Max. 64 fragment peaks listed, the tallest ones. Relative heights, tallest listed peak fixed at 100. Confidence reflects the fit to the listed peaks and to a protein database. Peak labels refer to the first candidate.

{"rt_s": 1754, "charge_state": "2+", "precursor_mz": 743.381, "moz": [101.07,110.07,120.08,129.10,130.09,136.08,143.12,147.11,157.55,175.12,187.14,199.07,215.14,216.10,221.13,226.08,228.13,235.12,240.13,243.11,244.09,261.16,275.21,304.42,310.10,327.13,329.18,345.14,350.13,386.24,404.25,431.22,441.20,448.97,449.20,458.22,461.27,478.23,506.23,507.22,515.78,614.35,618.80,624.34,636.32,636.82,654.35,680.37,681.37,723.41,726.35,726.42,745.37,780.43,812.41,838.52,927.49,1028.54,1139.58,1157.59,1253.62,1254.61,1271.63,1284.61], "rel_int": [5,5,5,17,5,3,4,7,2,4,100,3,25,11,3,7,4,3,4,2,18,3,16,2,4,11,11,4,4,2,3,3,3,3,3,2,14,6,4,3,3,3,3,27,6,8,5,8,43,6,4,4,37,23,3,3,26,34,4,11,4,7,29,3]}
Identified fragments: 147.11 = y1, 275.21 = y2, 404.25 = y3, 461.27 = y4, 624.34 = y5, 723.41 = y6, 780.43 = y7, 927.49 = y8, 1028.54 = y9, 1157.59 = y10, 1271.63 = y11, 636.32 = y11++, 215.14 = b2, 329.18 = b3, 458.22 = b4, 129.10 = y1-H2O, 130.09 = y1-NH3, 386.24 = y3-H2O, 1139.58 = y10-H2O, 1253.62 = y11-H2O, 1254.61 = y11-NH3, 441.20 = b4-NH3, 187.14 = a2, 216.10 = internal-NE-CO, 226.08 = internal-NE-H2O, 228.13 = internal-LN, 244.09 = internal-NE, 327.13 = internal-NET-H2O, 345.14 = internal-NET, 350.13 = internal-YGE, 449.20 = internal-VYGE, 478.23 = internal-YGEK, 120.08 = imm. F, 136.08 = imm. Y, 636.82 = y11++ isotope
Candidate: TLNETFGVYGEKK
ID confidence: 0.99
Mods: none; Chemical formula: C67H104N16O22; Monoisotopic mass: 1484.7511 Da; Share of listed intensity explained: 73%; Backbone bonds with an ion: 11 of 12; Observed mass: 1484.747 Da; Order taken from the database: T1-L2

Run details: Derived from Prevotella intermedia ATCC 25611 = DSM 20706. The sample: strain: ATCC 25611; medium: brain-heart infusion and tryptic soy broth with hemin, vitamin K and cysteine; time: 24 h growth. The digestion used trypsin. Source instrument: Orbitrap Fusion Lumos.